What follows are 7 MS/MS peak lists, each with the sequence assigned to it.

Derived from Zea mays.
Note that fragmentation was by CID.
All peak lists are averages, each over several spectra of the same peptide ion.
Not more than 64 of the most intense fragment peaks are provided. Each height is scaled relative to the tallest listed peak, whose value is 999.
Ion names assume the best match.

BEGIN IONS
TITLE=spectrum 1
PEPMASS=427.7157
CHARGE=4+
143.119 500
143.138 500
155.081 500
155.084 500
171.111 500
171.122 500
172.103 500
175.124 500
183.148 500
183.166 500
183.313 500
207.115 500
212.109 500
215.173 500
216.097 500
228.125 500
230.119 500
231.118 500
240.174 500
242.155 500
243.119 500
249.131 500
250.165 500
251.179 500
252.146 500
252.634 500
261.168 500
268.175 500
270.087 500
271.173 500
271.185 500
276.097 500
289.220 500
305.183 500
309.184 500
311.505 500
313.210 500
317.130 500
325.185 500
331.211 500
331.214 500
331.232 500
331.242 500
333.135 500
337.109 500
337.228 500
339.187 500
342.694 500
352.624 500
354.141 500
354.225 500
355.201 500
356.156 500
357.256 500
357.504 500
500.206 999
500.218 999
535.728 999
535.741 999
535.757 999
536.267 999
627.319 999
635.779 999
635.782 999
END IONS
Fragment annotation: 500.22: y8++, 535.73: y9++, 635.78: y11++, 143.12: a2+, 171.11: b2+, 175.12: y1+, 228.13: b3+, 313.21: y2-H2O+, 325.19: b4+, 331.21: y2+, 357.50: y9+++
Rank 1: GLGPISLAGEDDHDRR 0.90
Modified residues: none; Chemical formula: C70H114N24O26; Cleavages seen: 8 of 15

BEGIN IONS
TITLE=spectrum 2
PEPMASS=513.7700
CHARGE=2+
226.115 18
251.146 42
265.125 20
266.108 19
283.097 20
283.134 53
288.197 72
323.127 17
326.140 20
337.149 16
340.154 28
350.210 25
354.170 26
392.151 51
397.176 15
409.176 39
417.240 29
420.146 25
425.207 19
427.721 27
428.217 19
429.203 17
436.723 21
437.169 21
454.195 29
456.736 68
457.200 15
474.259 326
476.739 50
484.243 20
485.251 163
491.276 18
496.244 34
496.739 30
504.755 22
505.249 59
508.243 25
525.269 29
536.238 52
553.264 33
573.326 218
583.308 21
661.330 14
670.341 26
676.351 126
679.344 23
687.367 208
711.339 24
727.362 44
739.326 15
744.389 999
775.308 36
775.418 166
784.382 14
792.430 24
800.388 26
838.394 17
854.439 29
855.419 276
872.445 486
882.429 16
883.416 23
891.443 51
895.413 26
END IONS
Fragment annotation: 744.39: y7+, 872.45: y8+, 474.26: y4+, 855.42: y8-NH3+, 573.33: y5+, 687.37: y6+, 485.25: y9++, 288.20: y2+, 505.25: precursor-NH3++, 283.13: b3+, 536.24: b6-NH3+, 476.74: y9-NH3++, 727.36: y7-NH3+, 496.24: int. PQGNV, 553.26: b6+, 417.24: y3+, 454.20: b5+, 525.27: a6+, 854.44: y8-H2O+, 340.15: b4+, 427.72: y8-H2O++, 670.34: y6-NH3+, 711.34: a8+, 504.76: precursor-H2O++, 437.17: b5-NH3+, 436.72: y8++, 265.13: b3-H2O+, 266.11: b3-NH3+, 428.22: y8-NH3++, 226.12: int. PQ, 323.13: b4-NH3+, 739.33: b8+, 397.18: int. PQGN
Rank 1: GPQGNVGEIR 0.99
Modified residues: none; Chemical formula: C42H71N15O15; Cleavages seen: 8 of 9

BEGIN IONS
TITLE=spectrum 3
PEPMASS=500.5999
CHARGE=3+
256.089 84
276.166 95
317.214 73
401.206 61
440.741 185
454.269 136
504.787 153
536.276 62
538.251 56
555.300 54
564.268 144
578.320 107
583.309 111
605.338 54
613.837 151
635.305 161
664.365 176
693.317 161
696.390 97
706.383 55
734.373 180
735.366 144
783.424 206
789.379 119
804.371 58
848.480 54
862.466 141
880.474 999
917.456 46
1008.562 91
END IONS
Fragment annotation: 880.47: y8+, 783.42: y7+, 440.74: y8++, 664.37: y12++, 635.31: int. PSLEHA, 504.79: y9++, 613.84: y11++, 564.27: int. PSLEH, 862.47: y8-H2O+, 454.27: y4+, 583.31: y5+, 578.32: y10++, 696.39: y6+, 276.17: int. FK, 1008.56: y9+, 256.09: b3-H2O+, 317.21: y3+, 804.37: b8+, 917.46: b9+
Rank 1: GDTAFKPSLEHAVK 0.99
Modified residues: none; Chemical formula: C67H106N18O21; Cleavages seen: 10 of 13

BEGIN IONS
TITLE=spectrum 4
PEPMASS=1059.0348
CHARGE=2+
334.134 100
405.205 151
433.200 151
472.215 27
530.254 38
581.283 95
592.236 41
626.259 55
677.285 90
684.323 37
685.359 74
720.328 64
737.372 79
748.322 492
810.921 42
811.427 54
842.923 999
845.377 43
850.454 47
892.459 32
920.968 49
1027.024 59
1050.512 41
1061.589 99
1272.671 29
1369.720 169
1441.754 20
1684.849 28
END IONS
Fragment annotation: 842.92: y16++, 748.32: b7+, 1369.72: y13+, 405.21: a4+, 433.20: b4+, 334.13: b3+, 581.28: y5+, 677.29: b6+, 737.37: y7+, 685.36: y13++, 720.33: a7+, 1027.02: precursor-CH4SO++, 811.43: y16-CH4SO++ M+1, 920.97: y18++, 850.45: y8+, 845.38: b8+, 810.92: y16-CH4SO++, 1050.51: precursor-NH3++, 530.25: b5+, 684.32: b7-CH4SO+, 892.46: y17++, 1272.67: y12+, 1684.85: y16+
Rank 1: FEGVPM[Oxidation]APPDPILGVSEAFK 0.99
Modified residues: oxidation on M6; Chemical formula: C98H149N21O29S; Cleavages seen: 10 of 19

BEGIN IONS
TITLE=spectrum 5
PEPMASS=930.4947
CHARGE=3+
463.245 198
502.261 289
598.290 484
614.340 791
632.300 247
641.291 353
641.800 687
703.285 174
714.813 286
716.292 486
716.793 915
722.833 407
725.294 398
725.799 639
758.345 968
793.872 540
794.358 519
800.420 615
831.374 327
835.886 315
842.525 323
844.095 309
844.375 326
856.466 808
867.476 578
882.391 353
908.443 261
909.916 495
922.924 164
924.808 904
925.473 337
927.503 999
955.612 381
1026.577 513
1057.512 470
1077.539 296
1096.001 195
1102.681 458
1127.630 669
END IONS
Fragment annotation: 758.35: b13++, 924.81: precursor-NH3+++, 793.87: b14++, 1057.51: b9+, 1102.68: y9+, 722.83: b12++, 955.61: y8+, 641.29: b11++, 844.38: b15++, 842.53: y7+, 835.89: b15-NH3++, 632.30: b11-H2O++, 1096.00: b19++
Rank 1: FLMHESNVVHSYAATFIENLLIIK 0.90
Modified residues: none; Chemical formula: C130H201N31O35S; Cleavages seen: 9 of 23

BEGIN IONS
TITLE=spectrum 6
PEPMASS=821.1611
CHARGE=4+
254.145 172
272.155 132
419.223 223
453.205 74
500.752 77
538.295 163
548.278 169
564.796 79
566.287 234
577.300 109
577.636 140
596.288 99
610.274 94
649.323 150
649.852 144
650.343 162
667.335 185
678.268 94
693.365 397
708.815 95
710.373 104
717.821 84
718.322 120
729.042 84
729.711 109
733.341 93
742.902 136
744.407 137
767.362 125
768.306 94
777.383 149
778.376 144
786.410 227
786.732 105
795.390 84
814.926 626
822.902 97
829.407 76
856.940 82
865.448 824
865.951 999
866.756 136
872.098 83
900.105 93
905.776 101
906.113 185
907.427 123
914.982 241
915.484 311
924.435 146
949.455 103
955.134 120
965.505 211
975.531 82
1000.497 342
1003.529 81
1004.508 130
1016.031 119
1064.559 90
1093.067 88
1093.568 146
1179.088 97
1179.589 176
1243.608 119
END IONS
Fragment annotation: 865.95: y17++ M+1, 865.45: y17++, 814.93: y16++, 693.37: y13++, 1000.50: y9+, 915.48: y18++ M+1, 914.98: y18++, 566.29: b5+, 786.41: y15++, 419.22: b4+, 965.51: y19++, 667.34: b6+, 906.11: y27+++, 1179.59: y24++ M+1, 254.15: b3-H2O+, 548.28: b5-H2O+, 538.30: a5+, 650.34: y12++ M+1, 649.32: b6-H2O+, 1093.57: y22++ M+1, 778.38: b7-H2O+, 649.85: y12++, 577.64: y17+++ M+1, 742.90: y14++, 272.16: b3+, 955.13: y28+++, 1243.61: y25++, 1016.03: y20++, 577.30: y17+++, 596.29: y5+, 1179.09: y24++, 733.34: y6+, 1064.56: y21++, 1093.07: y22++, 729.04: y22+++, 856.94: y17-NH3++, 564.80: y10++, 500.75: y9++, 829.41: y25+++
Rank 1: GTIFFTQ[Deamidated]EGDGPTTVTGSVSGLKPGLHGFHVH 0.99
Modified residues: deamidation on Q7; Chemical formula: C148H221N39O46; Cleavages seen: 21 of 31

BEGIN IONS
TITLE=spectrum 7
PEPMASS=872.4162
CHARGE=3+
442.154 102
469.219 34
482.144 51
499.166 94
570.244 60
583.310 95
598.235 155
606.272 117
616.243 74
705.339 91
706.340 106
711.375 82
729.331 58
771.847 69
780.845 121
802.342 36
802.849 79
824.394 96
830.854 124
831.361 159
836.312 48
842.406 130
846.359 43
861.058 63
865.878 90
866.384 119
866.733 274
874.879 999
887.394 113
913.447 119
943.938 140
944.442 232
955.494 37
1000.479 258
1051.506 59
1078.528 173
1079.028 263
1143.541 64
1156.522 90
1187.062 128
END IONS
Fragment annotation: 866.73: precursor-NH3+++, 1079.03: y19++ M+1, 1000.48: y17++, 944.44: y16++ M+1, 1078.53: y19++, 831.36: y14++ M+1, 598.24: b6-H2O+, 943.94: y16++, 842.41: b8+, 830.85: y14++, 866.38: precursor-H2O+++, 606.27: y4+, 887.39: y15++, 442.15: b4-H2O+, 824.39: b8-H2O+, 499.17: b5-H2O+, 705.34: y5+, 616.24: b6+, 729.33: b7+, 955.49: b9+, 802.34: y13++, 469.22: y3+
Rank 1: ENSEGVILLGHSTGC[Carbamidomethyl]QDIVHYMR 0.90
Modified residues: carbamidomethylation on C15; Chemical formula: C110H175N33O37S2; Cleavages seen: 9 of 22